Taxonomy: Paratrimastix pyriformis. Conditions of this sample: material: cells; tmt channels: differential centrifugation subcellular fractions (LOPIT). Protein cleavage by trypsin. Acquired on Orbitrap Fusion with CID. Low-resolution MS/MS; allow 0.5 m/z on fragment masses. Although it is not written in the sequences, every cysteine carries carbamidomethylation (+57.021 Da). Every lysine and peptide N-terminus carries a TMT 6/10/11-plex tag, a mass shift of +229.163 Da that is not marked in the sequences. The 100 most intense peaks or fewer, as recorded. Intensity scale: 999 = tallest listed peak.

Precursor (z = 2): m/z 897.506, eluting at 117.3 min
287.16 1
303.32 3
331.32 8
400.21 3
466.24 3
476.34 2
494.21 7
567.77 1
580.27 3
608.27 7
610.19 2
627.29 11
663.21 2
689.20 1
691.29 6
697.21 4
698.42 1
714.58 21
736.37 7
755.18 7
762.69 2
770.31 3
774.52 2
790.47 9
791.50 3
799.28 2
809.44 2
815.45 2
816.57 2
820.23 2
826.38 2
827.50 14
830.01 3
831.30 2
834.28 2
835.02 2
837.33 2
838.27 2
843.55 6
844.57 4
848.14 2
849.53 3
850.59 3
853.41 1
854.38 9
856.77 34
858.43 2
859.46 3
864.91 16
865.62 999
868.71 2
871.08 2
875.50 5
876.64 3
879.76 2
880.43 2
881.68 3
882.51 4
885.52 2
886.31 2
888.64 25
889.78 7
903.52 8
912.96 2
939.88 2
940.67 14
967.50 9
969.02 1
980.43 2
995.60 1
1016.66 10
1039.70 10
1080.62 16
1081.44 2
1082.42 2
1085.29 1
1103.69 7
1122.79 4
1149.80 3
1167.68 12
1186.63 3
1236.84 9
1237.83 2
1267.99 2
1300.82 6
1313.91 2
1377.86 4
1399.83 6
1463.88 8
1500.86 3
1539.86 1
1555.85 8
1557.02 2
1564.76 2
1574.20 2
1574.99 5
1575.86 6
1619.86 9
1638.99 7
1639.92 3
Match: TYNM[+15.9949]VIISPILER
Confidence in the match: 90%
Modifications: oxidation on M4
Monoisotopic mass: 1792.9960 Da
Matched intensity: 3%
Cleavages seen: 1 of 12
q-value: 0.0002
Source protein: Beta-alanine synthase (PAPYR_7641, A0ABQ8UCJ0)
Precursor neutral mass: 1792.997 Da
Explained peaks:
714.58	y6
888.64	precursor-H2O^2